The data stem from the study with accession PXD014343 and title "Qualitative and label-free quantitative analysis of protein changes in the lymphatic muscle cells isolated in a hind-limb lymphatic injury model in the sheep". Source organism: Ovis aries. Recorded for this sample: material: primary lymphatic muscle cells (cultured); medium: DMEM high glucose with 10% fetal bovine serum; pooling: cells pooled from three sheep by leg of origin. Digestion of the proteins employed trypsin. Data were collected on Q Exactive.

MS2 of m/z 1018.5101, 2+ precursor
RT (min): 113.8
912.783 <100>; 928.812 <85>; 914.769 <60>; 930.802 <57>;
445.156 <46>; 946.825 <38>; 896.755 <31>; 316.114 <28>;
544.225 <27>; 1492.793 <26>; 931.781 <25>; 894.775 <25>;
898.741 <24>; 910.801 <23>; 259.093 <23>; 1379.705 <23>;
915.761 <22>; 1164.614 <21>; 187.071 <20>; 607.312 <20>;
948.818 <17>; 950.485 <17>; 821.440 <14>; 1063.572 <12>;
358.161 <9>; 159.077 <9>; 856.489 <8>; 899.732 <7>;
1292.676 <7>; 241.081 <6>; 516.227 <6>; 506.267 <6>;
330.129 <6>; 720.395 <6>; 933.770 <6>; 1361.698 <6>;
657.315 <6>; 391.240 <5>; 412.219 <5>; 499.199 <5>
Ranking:
1) DAEEVISQTIETITDMIK | 0.99
Calculated monoisotopic mass: 2035.0031 Da; Share of listed intensity explained: 36%; Backbone bonds with an ion: 14 of 17; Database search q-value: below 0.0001; Measured neutral mass: 2035.006 Da; Order taken from the database: D1-A2, M16-K18
Ions assigned: a2+ = 159.077; b2+ = 187.071; b3+ = 316.114; internal AEE = 330.129; internal EEV = 358.161; y3+ = 391.240; b4+ = 445.156; y4+ = 506.267; a5+ = 516.227; b5+ = 544.225; y5+ = 607.312; b6+ = 657.315; y6+ = 720.395; y7+ = 821.440; y8+ = 950.485; y9+ = 1063.572; y10+ = 1164.614; y11+ = 1292.676; y12-H2O+ = 1361.698; y12+ = 1379.705; y13+ = 1492.793